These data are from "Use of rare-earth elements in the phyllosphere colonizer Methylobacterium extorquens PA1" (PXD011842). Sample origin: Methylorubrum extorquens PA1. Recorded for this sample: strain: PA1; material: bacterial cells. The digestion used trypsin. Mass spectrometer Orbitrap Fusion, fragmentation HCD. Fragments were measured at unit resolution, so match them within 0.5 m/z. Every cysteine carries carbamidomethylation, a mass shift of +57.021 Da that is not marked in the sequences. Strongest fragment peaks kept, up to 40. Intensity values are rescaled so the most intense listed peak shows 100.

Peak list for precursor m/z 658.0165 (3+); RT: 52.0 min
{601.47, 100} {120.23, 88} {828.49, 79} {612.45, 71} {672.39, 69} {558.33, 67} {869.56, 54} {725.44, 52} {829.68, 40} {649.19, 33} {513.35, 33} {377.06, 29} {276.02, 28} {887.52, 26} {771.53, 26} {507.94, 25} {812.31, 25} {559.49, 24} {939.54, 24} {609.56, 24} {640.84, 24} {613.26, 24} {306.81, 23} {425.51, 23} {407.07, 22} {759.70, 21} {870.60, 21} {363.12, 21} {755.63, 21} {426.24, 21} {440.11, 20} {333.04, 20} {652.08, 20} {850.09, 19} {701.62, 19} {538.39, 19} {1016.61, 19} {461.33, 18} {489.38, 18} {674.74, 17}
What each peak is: 461.33 is y4 | 558.33 is y5 +P | 672.39 is y6 +N | 771.53 is y7 +V | 828.49 is y8 +G | 513.35 is b5 | 612.45 is b6 +V | 306.81 is b6²⁺ | 725.44 is b7 +I | 407.07 is b8²⁺ +S | 869.56 is b9 +G | 1016.61 is b10 +F | 601.47 is b12²⁺ +QG | 939.54 is y9-NH3 | 652.08 is parent-H2O³⁺ | 120.23 is immonium F | 559.49 is y5+i | 613.26 is b6+i | 829.68 is y8+i | 870.60 is b9+i
Top candidate: RGEVAVISGFQGVNPQTGR (confidence 99%)
Elemental formula: C84H138N28O27 | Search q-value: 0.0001